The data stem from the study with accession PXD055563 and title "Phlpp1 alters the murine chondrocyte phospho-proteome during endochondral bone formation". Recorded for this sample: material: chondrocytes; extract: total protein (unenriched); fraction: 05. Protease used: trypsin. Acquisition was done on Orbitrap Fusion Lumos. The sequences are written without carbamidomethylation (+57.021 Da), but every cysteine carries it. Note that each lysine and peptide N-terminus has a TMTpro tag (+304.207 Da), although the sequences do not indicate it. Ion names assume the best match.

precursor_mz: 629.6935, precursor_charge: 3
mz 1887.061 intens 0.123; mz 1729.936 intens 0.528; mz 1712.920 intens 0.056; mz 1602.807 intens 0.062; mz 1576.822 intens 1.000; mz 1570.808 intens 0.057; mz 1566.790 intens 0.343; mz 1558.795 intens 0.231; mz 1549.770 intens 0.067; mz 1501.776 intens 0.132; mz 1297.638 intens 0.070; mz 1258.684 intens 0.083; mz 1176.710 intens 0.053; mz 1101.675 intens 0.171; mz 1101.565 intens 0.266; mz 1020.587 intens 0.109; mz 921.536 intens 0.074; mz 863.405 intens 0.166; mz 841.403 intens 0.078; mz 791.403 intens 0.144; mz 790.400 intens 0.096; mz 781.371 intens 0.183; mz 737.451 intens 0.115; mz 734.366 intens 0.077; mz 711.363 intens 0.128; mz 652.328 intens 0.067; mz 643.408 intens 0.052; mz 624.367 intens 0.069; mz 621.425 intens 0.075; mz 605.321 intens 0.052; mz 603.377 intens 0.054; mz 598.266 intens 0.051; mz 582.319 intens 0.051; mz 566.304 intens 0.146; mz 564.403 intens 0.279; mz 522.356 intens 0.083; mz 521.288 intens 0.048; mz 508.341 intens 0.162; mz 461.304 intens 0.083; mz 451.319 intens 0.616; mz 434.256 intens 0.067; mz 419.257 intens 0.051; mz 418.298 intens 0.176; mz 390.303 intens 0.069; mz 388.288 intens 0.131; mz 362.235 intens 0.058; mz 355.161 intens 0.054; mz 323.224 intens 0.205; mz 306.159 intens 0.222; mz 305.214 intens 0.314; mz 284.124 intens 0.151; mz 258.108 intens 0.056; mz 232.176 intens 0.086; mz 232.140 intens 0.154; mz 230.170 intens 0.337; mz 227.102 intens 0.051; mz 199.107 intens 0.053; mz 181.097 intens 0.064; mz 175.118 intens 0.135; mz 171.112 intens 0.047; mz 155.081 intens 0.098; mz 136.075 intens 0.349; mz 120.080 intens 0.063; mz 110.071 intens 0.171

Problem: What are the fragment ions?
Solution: 451.319 is y1 +K | 564.403 is y2 +L | 921.536 is y5 +PEM | 1176.710 is y7 +VR | 419.257 is b1 +N | 582.319 is b2 +Y | 711.363 is b3 +E | 1887.061 is precursor | 136.075 is Y immonium | 305.214 is cleaved tag

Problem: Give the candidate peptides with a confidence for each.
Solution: NYEVRPEMLK
Conf.: firm

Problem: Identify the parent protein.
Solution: Nucleolar complex protein 3 homolog (Noc3l, Q8VI84), residues 412 to 421.

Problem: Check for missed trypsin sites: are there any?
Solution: No site was missed.

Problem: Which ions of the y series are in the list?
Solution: y1, y2, y5 and y7.

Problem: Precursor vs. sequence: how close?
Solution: m/z calculated: 629.6933. Resulting error: +0.3 ppm.